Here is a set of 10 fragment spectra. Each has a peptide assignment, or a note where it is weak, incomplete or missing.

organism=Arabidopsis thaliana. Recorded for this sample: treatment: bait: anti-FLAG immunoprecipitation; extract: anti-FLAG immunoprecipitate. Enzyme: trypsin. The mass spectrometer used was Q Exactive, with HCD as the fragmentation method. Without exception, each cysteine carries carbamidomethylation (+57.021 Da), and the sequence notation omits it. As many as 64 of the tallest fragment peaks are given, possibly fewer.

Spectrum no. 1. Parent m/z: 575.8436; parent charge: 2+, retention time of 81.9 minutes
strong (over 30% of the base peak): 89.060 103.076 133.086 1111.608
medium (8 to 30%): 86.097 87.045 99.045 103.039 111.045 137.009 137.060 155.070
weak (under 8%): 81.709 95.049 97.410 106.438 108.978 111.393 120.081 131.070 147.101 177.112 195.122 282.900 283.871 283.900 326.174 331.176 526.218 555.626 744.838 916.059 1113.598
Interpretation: no reliable match

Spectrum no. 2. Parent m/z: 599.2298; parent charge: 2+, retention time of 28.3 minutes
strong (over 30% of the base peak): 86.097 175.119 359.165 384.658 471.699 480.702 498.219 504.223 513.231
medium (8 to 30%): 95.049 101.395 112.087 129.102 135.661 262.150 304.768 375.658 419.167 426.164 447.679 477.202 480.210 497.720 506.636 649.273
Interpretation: unknown

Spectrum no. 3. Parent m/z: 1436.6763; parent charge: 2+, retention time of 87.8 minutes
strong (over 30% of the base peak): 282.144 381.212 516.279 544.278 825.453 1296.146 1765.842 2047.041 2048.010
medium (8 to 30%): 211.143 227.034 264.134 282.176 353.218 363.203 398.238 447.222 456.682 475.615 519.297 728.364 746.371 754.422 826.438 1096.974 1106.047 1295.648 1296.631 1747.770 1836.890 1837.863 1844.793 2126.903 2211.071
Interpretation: no confident match

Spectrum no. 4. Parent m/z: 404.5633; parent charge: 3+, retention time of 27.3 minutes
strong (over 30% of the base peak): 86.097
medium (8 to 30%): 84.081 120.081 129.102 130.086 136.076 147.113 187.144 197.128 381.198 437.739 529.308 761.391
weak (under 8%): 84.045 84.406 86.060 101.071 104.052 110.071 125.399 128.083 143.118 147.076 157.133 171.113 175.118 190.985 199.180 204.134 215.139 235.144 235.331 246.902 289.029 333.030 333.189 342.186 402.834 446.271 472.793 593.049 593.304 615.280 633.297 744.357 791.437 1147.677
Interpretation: no reliable match

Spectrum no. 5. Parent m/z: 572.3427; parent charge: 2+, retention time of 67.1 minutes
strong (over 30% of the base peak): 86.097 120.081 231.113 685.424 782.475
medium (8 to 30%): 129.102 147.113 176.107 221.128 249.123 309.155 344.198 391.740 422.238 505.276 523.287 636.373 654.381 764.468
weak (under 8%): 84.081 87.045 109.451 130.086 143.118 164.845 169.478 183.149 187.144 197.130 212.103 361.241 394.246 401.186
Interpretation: FTLPPNLTLK, probable
Interpreted peaks: 86.10 (L/I immonium), 782.48 (y7), 120.08 (F immonium), 231.11 (b2-H2O), 685.42 (y6), 221.13 (a2), 391.74 (y7²⁺), 249.12 (b2), 422.24 (int. LPPN), 523.29 (int. PPNLT), 129.10 (y1-H2O), 309.16 (int. PPN), 147.11 (y1), 636.37 (int. PPNLTL), 764.47 (y7-H2O), 344.20 (b3-H2O), 212.10 (int. PN), 84.08 (K-NH3 immonium), 361.24 (y3), 130.09 (y1-NH3)

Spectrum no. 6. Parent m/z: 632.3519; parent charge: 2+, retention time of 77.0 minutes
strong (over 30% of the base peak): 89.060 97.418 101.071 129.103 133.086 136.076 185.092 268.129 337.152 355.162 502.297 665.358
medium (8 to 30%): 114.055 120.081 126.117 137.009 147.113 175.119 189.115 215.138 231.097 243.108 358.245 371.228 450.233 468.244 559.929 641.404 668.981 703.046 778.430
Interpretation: [+42.0106]-AATSLLYNQLK, probable
Interpreted peaks: 665.36 (y5), 185.09 (b2), 355.16 (b4-H2O), 136.08 (Y immonium), 101.07 (Q immonium), 502.30 (y4), 268.13 (b3-H2O), 129.10 (y1-H2O), 371.23 (y3-NH3), 468.24 (b5-H2O), 778.43 (y6), 147.11 (y1), 114.06 (b1)

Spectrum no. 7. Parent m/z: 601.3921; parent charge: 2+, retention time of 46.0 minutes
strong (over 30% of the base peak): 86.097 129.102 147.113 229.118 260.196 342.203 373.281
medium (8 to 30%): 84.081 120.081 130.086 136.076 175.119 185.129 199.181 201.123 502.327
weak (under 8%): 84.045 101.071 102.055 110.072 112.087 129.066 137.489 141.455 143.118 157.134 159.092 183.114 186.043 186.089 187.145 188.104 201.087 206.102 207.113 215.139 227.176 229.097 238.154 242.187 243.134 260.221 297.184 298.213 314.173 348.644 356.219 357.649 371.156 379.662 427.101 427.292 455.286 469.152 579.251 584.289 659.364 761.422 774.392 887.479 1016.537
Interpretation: none found

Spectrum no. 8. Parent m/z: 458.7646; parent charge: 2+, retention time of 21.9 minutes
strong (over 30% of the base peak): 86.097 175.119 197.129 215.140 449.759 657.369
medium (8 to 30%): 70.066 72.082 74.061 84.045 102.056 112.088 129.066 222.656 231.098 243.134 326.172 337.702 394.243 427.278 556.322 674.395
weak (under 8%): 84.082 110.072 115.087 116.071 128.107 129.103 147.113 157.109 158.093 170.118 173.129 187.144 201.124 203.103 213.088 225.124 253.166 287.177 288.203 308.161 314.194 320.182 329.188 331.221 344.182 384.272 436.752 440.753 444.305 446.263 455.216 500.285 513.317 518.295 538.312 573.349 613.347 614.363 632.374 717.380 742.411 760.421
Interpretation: EITERLR, unlikely or EITERIR, unlikely or ELTERLR, unlikely
The sequence fits with Ile and with Leu.
Interpreted peaks (best match): 215.14 (a2), 175.12 (y1), 86.10 (L/I immonium), 449.76 (precursor-H2O²⁺), 657.37 (y5-NH3), 394.24 (y6²⁺), 102.06 (a1), 112.09 (R-NH3 immonium), 74.06 (T immonium), 337.70 (y5²⁺), 427.28 (y3-NH3), 556.32 (y4-NH3), 674.40 (y5), 243.13 (b2), 326.17 (b3-H2O), 231.10 (int. TE), 84.05 (E-H2O immonium), 225.12 (b2-H2O), 742.41 (b6), 444.31 (y3), 500.29 (int. ITER), 288.20 (y2), 203.10 (int. TE-CO), 329.19 (y5-NH3²⁺), 573.35 (y4), 158.09 (y1-NH3), 287.18 (y4²⁺), 344.18 (b3), 157.11 (y1-H2O), 213.09 (int. TE-H2O), 455.22 (b4-H2O)

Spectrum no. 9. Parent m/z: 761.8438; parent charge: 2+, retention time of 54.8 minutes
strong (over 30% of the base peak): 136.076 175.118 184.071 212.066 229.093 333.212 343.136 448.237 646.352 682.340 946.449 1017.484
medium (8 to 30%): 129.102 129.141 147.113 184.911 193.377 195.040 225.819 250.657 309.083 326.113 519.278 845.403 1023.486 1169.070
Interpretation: unknown

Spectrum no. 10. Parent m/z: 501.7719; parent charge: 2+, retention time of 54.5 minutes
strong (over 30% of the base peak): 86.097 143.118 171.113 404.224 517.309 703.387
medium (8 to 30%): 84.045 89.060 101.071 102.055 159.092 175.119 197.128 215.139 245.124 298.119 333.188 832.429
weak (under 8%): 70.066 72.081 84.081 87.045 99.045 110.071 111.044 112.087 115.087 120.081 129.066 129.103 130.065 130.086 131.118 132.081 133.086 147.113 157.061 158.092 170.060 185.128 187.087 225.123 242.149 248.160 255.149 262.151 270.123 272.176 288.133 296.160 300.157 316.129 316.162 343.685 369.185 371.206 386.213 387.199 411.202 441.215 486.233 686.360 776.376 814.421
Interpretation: no peptide assigned